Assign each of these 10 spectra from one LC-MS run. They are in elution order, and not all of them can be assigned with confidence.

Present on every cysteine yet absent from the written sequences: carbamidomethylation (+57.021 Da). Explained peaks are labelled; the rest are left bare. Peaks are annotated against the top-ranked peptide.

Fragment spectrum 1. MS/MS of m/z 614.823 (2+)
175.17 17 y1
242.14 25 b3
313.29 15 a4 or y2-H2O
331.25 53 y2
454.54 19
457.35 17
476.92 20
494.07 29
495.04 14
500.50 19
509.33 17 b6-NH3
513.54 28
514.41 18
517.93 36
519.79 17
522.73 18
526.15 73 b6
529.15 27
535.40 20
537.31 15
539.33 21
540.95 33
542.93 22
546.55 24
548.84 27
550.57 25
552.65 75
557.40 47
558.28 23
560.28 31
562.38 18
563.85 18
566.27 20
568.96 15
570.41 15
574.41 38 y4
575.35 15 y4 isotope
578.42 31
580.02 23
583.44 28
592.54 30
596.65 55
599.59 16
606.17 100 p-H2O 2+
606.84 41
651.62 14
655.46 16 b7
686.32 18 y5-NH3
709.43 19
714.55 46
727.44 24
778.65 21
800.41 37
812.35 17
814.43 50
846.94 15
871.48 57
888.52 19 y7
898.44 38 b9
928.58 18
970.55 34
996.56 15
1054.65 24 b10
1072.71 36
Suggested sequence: AAVVANEQDRR (0.85)
Order taken from the database: A1-V3, A5-N6, Q8-D9

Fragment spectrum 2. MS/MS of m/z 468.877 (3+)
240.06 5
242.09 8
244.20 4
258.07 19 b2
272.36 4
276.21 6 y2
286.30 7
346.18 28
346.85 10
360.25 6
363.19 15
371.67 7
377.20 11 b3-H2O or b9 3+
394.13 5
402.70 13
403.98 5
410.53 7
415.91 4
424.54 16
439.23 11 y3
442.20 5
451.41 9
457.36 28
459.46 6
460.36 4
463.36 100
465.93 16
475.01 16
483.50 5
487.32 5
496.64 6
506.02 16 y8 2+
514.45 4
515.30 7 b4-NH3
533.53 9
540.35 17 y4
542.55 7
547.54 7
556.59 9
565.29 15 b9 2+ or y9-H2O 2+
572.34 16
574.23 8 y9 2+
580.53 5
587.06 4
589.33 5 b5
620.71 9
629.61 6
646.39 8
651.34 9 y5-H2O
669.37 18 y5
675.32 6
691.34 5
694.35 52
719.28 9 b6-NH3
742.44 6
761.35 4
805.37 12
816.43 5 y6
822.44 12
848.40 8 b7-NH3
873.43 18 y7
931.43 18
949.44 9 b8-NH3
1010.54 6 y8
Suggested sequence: QEHHGFETYEK (0.99)
Order taken from the database: Q1-E2, E10-K11

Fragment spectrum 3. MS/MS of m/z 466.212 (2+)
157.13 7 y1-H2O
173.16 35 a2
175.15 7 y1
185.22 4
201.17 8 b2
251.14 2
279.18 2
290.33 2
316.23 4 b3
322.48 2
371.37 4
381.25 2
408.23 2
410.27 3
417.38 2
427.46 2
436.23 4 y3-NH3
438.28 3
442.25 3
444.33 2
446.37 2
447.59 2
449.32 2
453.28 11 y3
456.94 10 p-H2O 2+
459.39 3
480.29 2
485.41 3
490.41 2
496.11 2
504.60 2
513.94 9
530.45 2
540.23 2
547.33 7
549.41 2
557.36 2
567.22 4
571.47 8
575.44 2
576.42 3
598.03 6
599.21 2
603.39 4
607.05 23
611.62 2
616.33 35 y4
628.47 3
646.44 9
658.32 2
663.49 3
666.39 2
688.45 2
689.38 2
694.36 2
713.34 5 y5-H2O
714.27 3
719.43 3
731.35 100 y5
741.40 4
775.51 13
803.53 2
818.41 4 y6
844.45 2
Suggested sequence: LSDYDYR (0.85)
Order taken from the database: D5-Y6

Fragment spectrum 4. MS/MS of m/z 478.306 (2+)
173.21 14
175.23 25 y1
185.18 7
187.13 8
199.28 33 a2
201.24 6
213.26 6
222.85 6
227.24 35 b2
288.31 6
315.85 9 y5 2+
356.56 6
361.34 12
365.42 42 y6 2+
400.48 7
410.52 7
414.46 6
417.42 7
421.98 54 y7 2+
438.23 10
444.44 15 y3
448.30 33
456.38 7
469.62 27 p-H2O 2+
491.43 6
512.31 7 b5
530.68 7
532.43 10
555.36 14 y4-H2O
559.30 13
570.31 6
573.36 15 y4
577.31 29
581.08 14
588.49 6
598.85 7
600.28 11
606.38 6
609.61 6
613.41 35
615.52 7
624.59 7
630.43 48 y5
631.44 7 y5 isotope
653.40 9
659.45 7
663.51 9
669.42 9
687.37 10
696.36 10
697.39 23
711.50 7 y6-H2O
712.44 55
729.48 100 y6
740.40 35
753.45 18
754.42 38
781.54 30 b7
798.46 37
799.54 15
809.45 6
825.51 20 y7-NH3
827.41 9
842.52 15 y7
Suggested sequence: ILVGEIRR (0.90)
Order taken from the database: I6-R7

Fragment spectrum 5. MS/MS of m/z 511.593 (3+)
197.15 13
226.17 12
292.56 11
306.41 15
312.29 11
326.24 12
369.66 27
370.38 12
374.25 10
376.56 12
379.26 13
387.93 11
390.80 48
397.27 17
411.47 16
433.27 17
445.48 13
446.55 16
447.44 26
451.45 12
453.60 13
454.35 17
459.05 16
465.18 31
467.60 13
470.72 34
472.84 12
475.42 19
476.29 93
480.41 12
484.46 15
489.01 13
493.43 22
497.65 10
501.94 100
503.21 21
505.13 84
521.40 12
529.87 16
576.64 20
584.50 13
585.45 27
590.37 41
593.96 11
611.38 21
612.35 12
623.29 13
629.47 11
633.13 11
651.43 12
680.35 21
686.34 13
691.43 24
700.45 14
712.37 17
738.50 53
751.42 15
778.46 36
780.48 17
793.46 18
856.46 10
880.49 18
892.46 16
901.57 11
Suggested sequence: unknown

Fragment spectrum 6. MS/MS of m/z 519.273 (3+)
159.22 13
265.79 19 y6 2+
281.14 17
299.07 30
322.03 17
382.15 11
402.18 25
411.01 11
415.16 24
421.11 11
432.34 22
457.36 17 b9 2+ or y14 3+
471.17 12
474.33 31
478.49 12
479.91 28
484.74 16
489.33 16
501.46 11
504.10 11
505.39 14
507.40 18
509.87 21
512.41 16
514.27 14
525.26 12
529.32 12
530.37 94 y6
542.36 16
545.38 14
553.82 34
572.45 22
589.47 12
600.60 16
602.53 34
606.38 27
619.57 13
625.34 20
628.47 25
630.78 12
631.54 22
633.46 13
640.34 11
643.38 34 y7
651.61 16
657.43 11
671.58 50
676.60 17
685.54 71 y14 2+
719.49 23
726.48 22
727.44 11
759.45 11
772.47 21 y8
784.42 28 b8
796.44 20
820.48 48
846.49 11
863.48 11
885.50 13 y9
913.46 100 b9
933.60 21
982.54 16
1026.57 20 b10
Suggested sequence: DAGDRGVLELPTGAGK (0.90)
Order taken from the database: D1-A2, G3-V7, P11-K16

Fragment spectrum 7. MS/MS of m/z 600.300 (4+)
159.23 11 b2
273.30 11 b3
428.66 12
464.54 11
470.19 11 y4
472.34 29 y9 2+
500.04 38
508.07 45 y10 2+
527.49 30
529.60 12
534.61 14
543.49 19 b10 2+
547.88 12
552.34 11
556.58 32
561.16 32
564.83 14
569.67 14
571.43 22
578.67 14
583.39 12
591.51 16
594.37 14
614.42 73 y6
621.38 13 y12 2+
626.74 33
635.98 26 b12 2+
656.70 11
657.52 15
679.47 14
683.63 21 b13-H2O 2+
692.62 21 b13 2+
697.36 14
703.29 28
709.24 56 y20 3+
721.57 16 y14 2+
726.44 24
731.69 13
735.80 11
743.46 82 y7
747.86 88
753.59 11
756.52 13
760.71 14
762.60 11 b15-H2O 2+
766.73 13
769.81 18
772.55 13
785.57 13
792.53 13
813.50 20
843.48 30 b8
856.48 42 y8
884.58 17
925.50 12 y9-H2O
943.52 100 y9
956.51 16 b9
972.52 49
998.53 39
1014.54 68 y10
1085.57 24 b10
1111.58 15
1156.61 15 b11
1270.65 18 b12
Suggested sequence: TGNPTRTDLEANLASLESGSHAR at M+1 (0.90)
Order taken from the database: T1-G2, P4-D8, S18-G19, S20-R23

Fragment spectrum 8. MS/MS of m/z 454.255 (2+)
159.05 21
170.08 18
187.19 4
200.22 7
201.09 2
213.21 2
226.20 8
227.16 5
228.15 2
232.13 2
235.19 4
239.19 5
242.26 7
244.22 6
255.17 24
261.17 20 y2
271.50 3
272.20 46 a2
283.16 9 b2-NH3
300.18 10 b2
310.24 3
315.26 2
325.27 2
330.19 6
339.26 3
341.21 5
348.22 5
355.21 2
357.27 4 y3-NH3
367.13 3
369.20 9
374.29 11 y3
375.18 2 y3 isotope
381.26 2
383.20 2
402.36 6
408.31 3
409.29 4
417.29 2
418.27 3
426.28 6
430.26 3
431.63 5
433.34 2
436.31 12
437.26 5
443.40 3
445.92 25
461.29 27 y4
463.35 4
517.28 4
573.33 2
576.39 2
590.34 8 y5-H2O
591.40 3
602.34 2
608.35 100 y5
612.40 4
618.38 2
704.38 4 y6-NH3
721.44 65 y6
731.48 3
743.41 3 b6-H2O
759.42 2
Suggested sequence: WLFSLNK (0.95)
Order taken from the database: N6-K7

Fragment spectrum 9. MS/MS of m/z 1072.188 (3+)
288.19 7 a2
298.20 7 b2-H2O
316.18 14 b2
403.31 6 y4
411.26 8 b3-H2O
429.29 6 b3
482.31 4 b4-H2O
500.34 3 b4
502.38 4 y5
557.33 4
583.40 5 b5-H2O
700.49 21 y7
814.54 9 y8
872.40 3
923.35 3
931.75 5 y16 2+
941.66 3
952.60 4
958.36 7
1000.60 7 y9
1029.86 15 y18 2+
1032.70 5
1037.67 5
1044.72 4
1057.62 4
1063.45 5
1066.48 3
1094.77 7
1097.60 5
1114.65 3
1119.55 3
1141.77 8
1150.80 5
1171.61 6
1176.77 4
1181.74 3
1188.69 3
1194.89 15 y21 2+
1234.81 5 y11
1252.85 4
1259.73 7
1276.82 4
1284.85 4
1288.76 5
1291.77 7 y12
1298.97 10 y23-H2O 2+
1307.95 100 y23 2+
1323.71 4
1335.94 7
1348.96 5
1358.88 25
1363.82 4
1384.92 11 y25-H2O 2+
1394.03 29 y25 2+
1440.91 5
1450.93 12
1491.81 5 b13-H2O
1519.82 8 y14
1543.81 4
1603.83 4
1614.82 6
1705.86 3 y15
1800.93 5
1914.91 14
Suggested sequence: EWIATPESNEPVRWPMGYAWNPTVQGAK (0.99)
Order taken from the database: E1-W2, P6-E7, S8-E10, P11-V12, P15-M16, Y18-A19, P22-T23, Q25-K28

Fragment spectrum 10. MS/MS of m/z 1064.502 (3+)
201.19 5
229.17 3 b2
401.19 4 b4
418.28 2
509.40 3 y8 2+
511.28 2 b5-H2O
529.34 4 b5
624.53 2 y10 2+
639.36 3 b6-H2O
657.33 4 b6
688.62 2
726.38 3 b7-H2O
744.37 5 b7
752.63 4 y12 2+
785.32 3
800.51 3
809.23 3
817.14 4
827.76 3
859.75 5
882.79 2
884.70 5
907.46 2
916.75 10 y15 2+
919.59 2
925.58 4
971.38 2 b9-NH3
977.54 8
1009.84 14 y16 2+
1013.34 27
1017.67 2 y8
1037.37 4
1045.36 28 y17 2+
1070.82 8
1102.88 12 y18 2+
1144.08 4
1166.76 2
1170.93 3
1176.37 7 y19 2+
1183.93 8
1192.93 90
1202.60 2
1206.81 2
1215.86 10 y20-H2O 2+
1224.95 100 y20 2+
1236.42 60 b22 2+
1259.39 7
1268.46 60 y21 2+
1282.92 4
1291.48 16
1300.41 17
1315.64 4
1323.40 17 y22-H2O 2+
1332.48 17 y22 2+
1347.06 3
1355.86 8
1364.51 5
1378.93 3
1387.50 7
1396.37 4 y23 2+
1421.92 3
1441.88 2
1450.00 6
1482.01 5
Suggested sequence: DLGDQQSPFDAWNTLQQTESLPLRM(+15.99)ER (0.99)
Order taken from the database: D1-L2, G3-D4, N13-L15, T18-E19, S20-P22, L23-R27

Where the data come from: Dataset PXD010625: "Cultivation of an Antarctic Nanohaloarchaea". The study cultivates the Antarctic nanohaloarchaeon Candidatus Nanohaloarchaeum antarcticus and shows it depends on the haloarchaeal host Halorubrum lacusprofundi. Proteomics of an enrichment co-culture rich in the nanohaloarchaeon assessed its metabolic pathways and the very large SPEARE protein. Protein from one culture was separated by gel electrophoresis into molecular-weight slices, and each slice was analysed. Digestion protease: trypsin. Note that the instrument was Orbitrap Fusion Lumos. Expect fragment mass errors of up to 0.5 m/z.